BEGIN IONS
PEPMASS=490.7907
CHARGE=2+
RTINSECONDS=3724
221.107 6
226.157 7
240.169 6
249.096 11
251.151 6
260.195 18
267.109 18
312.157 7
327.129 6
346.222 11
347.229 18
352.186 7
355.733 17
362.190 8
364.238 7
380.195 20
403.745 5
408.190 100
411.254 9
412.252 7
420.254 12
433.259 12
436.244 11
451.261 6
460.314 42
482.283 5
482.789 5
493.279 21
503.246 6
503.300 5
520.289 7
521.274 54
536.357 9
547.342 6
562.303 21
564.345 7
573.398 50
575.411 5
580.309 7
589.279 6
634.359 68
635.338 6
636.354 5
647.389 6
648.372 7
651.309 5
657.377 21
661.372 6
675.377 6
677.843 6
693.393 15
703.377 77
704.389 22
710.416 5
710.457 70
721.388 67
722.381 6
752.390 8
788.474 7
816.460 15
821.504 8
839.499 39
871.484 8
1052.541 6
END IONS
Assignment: [Acetyl]-VEHLLSIK
How sure: low, 50%
Other contenders: [Acetyl]-VEHLISLK, low, 50%
Leucine and isoleucine cannot be told apart here.
Fragment annotation for the leading candidate:
* 260.195 = y2+
* 347.229 = y3+
* 460.314 = y4+
* 573.398 = y5+
* 710.457 = y6+
* 355.733 = y6++
* 839.499 = y7+
* 420.254 = y7++
* 408.190 = b3+
* 521.274 = b4+
* 634.359 = b5+
* 721.388 = b6+
* 411.254 = y7-H2O++
* 703.377 = b6-H2O+
* 816.460 = b7-H2O+
* 380.195 = a3+
* 493.279 = a4+
* 693.393 = a6+
* 482.283 = precursor-NH3++
* 249.096 = int(EH-H2O)
* 251.151 = int(HL)
* 267.109 = int(EH)
* 364.238 = int(HLL)
* 482.789 = precursor-NH3++ 13C

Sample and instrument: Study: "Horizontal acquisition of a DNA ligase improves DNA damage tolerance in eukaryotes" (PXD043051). The origin of the sample is Adineta vaga. Digestion: trypsin. The measurements were made on timsTOF Pro.